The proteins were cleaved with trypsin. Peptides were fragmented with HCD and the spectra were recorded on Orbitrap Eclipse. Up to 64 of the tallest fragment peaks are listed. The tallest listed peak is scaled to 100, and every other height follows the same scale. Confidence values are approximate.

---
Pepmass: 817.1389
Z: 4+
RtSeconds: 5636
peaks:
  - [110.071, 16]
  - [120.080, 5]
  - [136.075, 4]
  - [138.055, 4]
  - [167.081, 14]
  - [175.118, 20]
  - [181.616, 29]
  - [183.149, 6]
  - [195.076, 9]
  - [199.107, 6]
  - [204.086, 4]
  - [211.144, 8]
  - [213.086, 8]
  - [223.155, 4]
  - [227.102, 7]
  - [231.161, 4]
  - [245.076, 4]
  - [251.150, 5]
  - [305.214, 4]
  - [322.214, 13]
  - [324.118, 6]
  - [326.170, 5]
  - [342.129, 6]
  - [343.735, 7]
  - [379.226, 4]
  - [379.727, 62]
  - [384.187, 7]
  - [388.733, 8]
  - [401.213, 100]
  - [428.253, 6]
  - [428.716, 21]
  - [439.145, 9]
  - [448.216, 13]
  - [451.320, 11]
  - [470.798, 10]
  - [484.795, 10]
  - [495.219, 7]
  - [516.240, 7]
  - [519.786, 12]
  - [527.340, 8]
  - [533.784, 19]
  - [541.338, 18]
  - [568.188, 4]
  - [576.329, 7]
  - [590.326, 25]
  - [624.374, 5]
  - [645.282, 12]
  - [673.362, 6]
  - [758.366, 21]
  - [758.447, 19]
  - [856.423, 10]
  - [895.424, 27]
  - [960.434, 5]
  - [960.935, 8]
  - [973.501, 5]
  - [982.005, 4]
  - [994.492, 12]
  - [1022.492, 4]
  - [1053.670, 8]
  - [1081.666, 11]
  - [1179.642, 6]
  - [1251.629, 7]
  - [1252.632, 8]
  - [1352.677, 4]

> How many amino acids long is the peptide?
Number of residues: 25.

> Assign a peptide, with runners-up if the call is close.
[TMTpro]-RLS[Phospho]DPLLPS[Phospho]PEDETGSLVHLEDPER (0.99)

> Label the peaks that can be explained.
y3+	401.213
b4-H3PO4++	379.727
y7+	895.424
b7++	590.326
b4++	428.716
y6+	758.366
y1+	175.118
b6++	533.784
b4-H3PO4+	758.447
b7-H3PO4++	541.338
imm. H	110.071
y7++	448.216
b3-H3PO4++	322.214
y8+	994.492
y5+	645.282
b7-H3PO4+	1081.666
b6-H3PO4++	484.795
b4+	856.423
PL internal	211.144
y11+ iso1	1252.632
DP internal	213.086
HLED internal	495.219
y11+	1251.629
y4+	516.240
y3-NH3+	384.187
PE internal	227.102
PED-H2O internal	324.118
b5-H3PO4++	428.253
b7+	1179.642
PL-CO internal	183.149
PED internal	342.129
PE-CO internal	199.107
b9-H3PO4++	673.362
HL internal	251.150
DPL internal	326.170
y12+	1352.677
HL-CO internal	223.155
ED internal	245.076
cleaved tag	305.214
b1++	231.161

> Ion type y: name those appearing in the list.
y1, y3, y4, y5, y6, y7, y8, y11 and y12.